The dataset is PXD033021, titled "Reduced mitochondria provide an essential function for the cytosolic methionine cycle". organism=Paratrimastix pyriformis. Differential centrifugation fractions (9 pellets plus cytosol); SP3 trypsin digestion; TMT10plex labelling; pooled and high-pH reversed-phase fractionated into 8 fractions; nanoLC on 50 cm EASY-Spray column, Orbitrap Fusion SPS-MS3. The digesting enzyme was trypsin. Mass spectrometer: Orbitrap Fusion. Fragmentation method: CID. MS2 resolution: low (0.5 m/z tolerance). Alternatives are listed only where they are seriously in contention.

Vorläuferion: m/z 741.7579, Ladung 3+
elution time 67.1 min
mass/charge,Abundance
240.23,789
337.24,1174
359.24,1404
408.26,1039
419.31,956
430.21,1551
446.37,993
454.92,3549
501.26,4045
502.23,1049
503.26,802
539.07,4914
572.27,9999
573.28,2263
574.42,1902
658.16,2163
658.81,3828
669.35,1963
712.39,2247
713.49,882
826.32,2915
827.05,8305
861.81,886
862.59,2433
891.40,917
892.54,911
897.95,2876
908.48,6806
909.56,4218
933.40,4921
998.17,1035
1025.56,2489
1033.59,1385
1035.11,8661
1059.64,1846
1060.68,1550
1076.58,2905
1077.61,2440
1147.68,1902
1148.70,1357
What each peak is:
b1+: 359.24
b7++: 419.31
y3+ or b2+: 430.21
y9++ or b8++: 454.92
b3+: 501.26
b3+ isotope: 502.23
y11++: 539.07
b4+: 572.27
b4+ isotope: 573.28
y14++ or b13++: 658.16
y6+ or b5+: 669.35
a6+: 712.39
y18++: 826.32
y19++: 861.81
y9-NH3+ or b8-NH3+: 891.40
y20++ or b19++: 897.95
y9+ or b8+: 908.48
y21++: 933.40
b21++: 1025.56
b10+ or y11+: 1076.58
y12+ or b11+: 1147.68
Assignment: [TMT6plex]-EAAAPAPAPAAPAPAAAAPVRR
Match confidence: 0.90
Modified residues: a TMT 6/10/11-plex tag on the N-terminus; Molecular formula: C96[13C]4H164N29[15N]O27; Cleavages seen: 6 of 21; From protein: Narbonolide/10-deoxymethynolide synthase PikA1 (PAPYR_8948, A0ABQ8U9J5); Location: 5003-5024; Precursor neutral mass: 2222.252 Da; Order not fixed by the main ion series: P5-P7, A8-A11, P12-R21